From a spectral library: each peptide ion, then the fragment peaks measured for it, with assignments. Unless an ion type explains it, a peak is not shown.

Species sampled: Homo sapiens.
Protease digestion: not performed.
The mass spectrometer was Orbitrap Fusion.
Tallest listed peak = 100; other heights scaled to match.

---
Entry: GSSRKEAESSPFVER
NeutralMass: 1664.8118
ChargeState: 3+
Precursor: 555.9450
peaks:
- [102.054, 1, "E immonium"]
- [145.060, 1, "b2"]
- [175.119, 2, "y1"]
- [403.230, 7, "y3"]
- [414.204, 3, "b8-H2O++"]
- [501.237, 3, "b10-H2O++"]
- [516.292, 2, "b5"]
- [549.940, 2, "precursor-H2O+++"]
- [550.301, 19, "y4"]
- [645.329, 2, "b6"]
- [647.351, 100, "y5"]
- [716.370, 3, "b7"]
- [734.382, 13, "y6"]
- [821.415, 22, "y7"]
- [845.410, 6, "b8"]
- [932.448, 7, "b9"]
- [991.478, 4, "a10"]
- [1001.459, 5, "b10-H2O"]
- [1019.478, 4, "b10"]
Posterior probability: 99%

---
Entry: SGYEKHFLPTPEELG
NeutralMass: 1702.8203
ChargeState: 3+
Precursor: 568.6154
peaks:
- [102.055, 15, "E immonium"]
- [120.080, 6, "F immonium"]
- [136.075, 15, "Y immonium"]
- [171.112, 8, "y2-H2O"]
- [181.096, 7, "int(PT-H2O)"]
- [189.123, 19, "y2"]
- [199.107, 19, "int(PT)"]
- [227.102, 33, "int(PE)"]
- [310.140, 3, "int(TPE-H2O)"]
- [328.150, 7, "int(TPE)"]
- [356.145, 50, "int(PEE)"]
- [425.201, 9, "b7++"]
- [437.167, 3, "b4"]
- [530.266, 9, "b9++"]
- [554.244, 5, "int(PTPEE)"]
- [645.304, 3, "y6"]
- [684.309, 10, "b6-H2O"]
- [849.387, 27, "b7"]
- [934.474, 10, "a8"]
- [962.471, 100, "b8"]
- [1059.525, 3, "b9"]
- [1142.559, 41, "b10-H2O"]
- [1160.570, 87, "b10"]
- [1358.675, 13, "a12"]
- [1368.652, 13, "b12-H2O"]
- [1386.667, 58, "b12"]
- [1487.712, 9, "a13"]
- [1497.699, 12, "b13-H2O"]
- [1515.704, 42, "b13"]
Posterior probability: 99%

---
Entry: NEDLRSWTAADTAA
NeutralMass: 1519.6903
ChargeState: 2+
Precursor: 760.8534
peaks:
- [102.055, 6, "E immonium"]
- [161.091, 19, "y2"]
- [244.093, 13, "b2"]
- [1002.459, 27, "b8"]
- [1045.504, 24, "a9"]
- [1073.500, 100, "b9"]
- [1144.535, 98, "b10"]
- [1259.564, 91, "b11"]
Posterior probability: 99%

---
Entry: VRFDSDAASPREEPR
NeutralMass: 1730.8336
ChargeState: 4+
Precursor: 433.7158
peaks:
- [112.087, 3, "R-NH3 immonium"]
- [115.086, 4, "int(AA-CO)"]
- [120.081, 9, "b2-NH3++"]
- [143.081, 2, "int(AA)"]
- [159.076, 4, "int(AS)"]
- [175.119, 8, "y1"]
- [187.071, 3, "int(DA)"]
- [239.150, 19, "b2-NH3"]
- [254.161, 3, "y2-H2O"]
- [255.145, 5, "y2-NH3"]
- [256.176, 9, "b2"]
- [263.102, 4, "int(FD)"]
- [272.171, 74, "y2"]
- [403.244, 3, "b3"]
- [419.203, 14, "int(RFD)"]
- [506.234, 6, "int(RFDS)"]
- [512.245, 8, "y4-H2O"]
- [518.271, 52, "b4"]
- [530.256, 6, "y4"]
- [577.310, 8, "a5"]
- [587.294, 17, "b5-H2O"]
- [599.279, 17, "y11-NH3++"]
- [605.303, 23, "b5"]
- [669.330, 4, "y5-NH3"]
- [702.320, 16, "b6-H2O"]
- [720.331, 78, "b6"]
- [766.383, 31, "y6-NH3"]
- [773.357, 5, "b7-H2O"]
- [783.410, 27, "y6"]
- [791.367, 13, "b7"]
- [853.416, 13, "y7-NH3"]
- [870.441, 62, "y7"]
- [923.469, 13, "y8-H2O"]
- [941.478, 100, "y8"]
- [994.506, 3, "y9-H2O"]
- [1012.515, 91, "y9"]
- [1127.543, 32, "y10"]
- [1214.580, 7, "y11"]
- [1614.760, 5, "y14-H2O"]
- [1632.766, 8, "y14"]
Posterior probability: 99%